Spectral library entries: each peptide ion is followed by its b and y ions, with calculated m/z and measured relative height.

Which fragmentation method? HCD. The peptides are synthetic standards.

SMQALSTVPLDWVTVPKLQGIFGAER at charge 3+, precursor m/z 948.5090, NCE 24
    [175.119, 2] [y1]
    [219.080, 7] [b2]
    [304.162, 1] [y2]
    [347.138, 26] [b3]
    [375.199, 1] [y3]
    [375.201, 1] [y7^2+]
    [418.175, 49] [b4]
    [432.220, 1] [y4]
    [531.260, 29] [b5]
    [579.289, 1] [y5]
    [608.346, 7] [y11^2+]
    [618.292, 9] [b6]
    [657.880, 1] [y12^2+]
    [692.373, 1] [y6]
    [708.404, 2] [y13^2+]
    [719.339, 3] [b7]
    [749.394, 2] [y7]
    [757.938, 1] [y14^2+]
    [818.408, 4] [b8]
    [850.978, 6] [y15^2+]
    [877.453, 1] [y8]
    [908.491, 2] [y16^2+]
    [915.460, 1] [b9]
    [965.033, 1] [y17^2+]
    [990.537, 1] [y9]
    [1013.560, 100] [y18^2+]
    [1063.094, 26] [y19^2+]
    [1113.618, 34] [y20^2+]
    [1118.632, 1] [y10]
    [1157.134, 83] [y21^2+]
    [1213.676, 26] [y22^2+]
    [1215.684, 17] [y11]
    [1249.194, 19] [y23^2+]
    [1313.224, 1] [y24^2+]
    [1314.753, 2] [y12]
    [1415.801, 4] [y13]
    [1514.869, 1] [y14]
    [1700.948, 1] [y15]

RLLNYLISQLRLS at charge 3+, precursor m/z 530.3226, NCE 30
    [106.050, 4] [y1]
    [219.134, 4] [y2]
    [249.163, 1] [b4^2+]
    [270.192, 2] [b2]
    [308.692, 1] [y5^2+]
    [330.695, 6] [b5^2+]
    [352.208, 3] [y6^2+]
    [375.235, 8] [y3]
    [383.277, 2] [b3]
    [387.237, 4] [b6^2+]
    [408.751, 3] [y7^2+]
    [443.779, 2] [b7^2+]
    [487.295, 2] [b8^2+]
    [488.319, 26] [y4]
    [497.319, 41] [b4]
    [616.378, 21] [y5]
    [660.383, 91] [b5]
    [660.388, 91] [y11^2+]
    [685.917, 7] [b11^2+]
    [703.410, 100] [y6]
    [773.467, 65] [b6]
    [816.494, 58] [y7]
    [886.551, 11] [b7]
    [929.578, 3] [y8]

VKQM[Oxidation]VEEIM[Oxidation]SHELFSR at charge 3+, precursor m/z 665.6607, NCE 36
    [175.119, 66] [y1]
    [228.171, 32] [b2]
    [262.151, 11] [y2]
    [356.229, 25] [b3]
    [394.706, 25] [y6^2+]
    [409.219, 38] [y3]
    [438.222, 12] [y7^2+]
    [511.740, 23] [y8^2+]
    [522.303, 77] [y4]
    [568.282, 25] [y9^2+]
    [632.803, 10] [y10^2+]
    [651.346, 89] [y5]
    [697.324, 12] [y11^2+]
    [746.859, 26] [y12^2+]
    [788.405, 64] [y6]
    [820.376, 27] [y13^2+]
    [860.418, 12] [b7]
    [875.437, 100] [y7]
    [1022.472, 32] [y8]
    [1135.556, 9] [y9]
    [1393.642, 11] [y11]

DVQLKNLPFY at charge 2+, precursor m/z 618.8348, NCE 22
    [182.081, 39] [y1]
    [215.103, 22] [b2]
    [329.150, 9] [y2]
    [343.161, 33] [b3]
    [406.237, 9] [b7^2+]
    [426.202, 100] [y3]
    [454.764, 52] [b8^2+]
    [456.245, 17] [b4]
    [511.787, 46] [y8^2+]
    [528.298, 16] [b9^2+]
    [561.321, 2] [y9^2+]
    [584.340, 2] [b5]
    [653.329, 3] [y5]
    [698.383, 5] [b6]
    [781.424, 26] [y6]
    [811.467, 86] [b7]
    [894.508, 28] [y7]
    [908.520, 3] [b8]
    [1022.567, 16] [y8]
    [1055.588, 24] [b9]

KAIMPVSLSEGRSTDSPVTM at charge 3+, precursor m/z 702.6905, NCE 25
    [150.058, 25] [y1]
    [200.139, 1] [b2]
    [251.106, 59] [y2]
    [313.223, 1] [b3]
    [350.174, 1] [y3]
    [444.264, 6] [b4]
    [447.227, 7] [y4]
    [528.792, 1] [b10^2+]
    [534.259, 1] [y5]
    [635.353, 2] [b12^2+]
    [640.385, 2] [b6]
    [727.417, 1] [b7]
    [729.393, 2] [b14^2+]
    [786.906, 11] [b15^2+]
    [830.422, 45] [b16^2+]
    [840.501, 1] [b8]
    [878.949, 5] [b17^2+]
    [927.533, 1] [b9]
    [928.483, 100] [b18^2+]
    [979.007, 20] [b19^2+]

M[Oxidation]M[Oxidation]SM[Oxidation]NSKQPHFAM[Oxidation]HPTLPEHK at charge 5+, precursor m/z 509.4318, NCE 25
    [147.113, 18] [y1]
    [284.172, 25] [y2]
    [295.078, 7] [b2]
    [407.500, 6] [b10^3+]
    [411.229, 100] [y7^2+]
    [441.889, 4] [y11^3+]
    [574.900, 27] [b14^3+]
    [623.351, 9] [y5]
    [634.321, 8] [y16^3+]
    [662.329, 27] [y11^2+]
    [793.317, 8] [b13^2+]

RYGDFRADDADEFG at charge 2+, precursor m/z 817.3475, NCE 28
    [223.108, 5] [y2]
    [320.172, 2] [b2]
    [433.717, 2] [b7^2+]
    [491.230, 43] [b8^2+]
    [492.220, 76] [b4]
    [538.214, 1] [y5]
    [548.744, 71] [b9^2+]
    [584.263, 5] [b10^2+]
    [639.289, 2] [b5]
    [641.776, 100] [b11^2+]
    [706.297, 31] [b12^2+]
    [779.831, 10] [b13^2+]
    [981.454, 2] [b8]
    [1142.475, 46] [y10]
    [1314.523, 2] [y12]
    [1477.587, 3] [y13]

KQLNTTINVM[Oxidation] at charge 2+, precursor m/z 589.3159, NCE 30
    [166.053, 100] [y1]
    [257.161, 2] [b2]
    [265.122, 50] [y2]
    [343.695, 2] [b6^2+]
    [370.245, 8] [b3]
    [379.165, 15] [y3]
    [457.259, 4] [b8^2+]
    [484.288, 5] [b4]
    [492.249, 3] [y4]
    [506.793, 6] [b9^2+]
    [585.336, 7] [b5]
    [593.296, 2] [y5]
    [686.383, 12] [b6]
    [799.467, 20] [b7]
    [913.510, 37] [b8]
    [1012.579, 22] [b9]